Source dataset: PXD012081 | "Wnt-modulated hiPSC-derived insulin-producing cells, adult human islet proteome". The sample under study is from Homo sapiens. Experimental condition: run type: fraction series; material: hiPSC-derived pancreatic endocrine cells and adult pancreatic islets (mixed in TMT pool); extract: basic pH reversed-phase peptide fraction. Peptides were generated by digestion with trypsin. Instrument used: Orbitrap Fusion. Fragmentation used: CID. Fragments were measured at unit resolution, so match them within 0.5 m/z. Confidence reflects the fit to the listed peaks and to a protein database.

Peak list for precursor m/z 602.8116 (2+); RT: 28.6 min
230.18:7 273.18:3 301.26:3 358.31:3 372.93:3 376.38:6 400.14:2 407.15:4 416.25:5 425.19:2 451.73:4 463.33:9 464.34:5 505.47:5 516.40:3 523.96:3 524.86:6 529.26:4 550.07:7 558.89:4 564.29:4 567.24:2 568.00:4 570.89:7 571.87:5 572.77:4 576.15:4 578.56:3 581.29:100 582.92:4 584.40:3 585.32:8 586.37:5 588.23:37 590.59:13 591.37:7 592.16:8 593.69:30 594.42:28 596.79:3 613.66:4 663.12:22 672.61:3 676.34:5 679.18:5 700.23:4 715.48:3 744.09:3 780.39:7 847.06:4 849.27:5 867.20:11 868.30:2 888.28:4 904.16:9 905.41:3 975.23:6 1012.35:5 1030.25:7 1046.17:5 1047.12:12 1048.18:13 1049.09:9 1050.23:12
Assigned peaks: y3 at 425.19 | b4 at 592.16 | p-H2O 2+ at 593.69 | p-NH3 2+ at 594.42 | b5 at 679.18 | y6 at 700.23 | b6 at 780.39 | y7 at 847.06 | b7-H2O at 849.27 | b7 at 867.20 | b7 M+1 at 868.30 | y8 at 904.16 | b8-H2O at 1012.35 | b8 at 1030.25
Peptide candidates: {"(tmt)-AGFSSTSYR": "very strong"}
Elemental formula: C50[13C]4H82N13[15N]O17
Monoisotopic mass: 1203.6087 Da
Precursor mass error: -0.0 ppm
Share of listed intensity explained: 24%
Bonds covered: 8 of 8
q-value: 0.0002
Protein's organism: Homo sapiens
Neutral mass: 1203.609 Da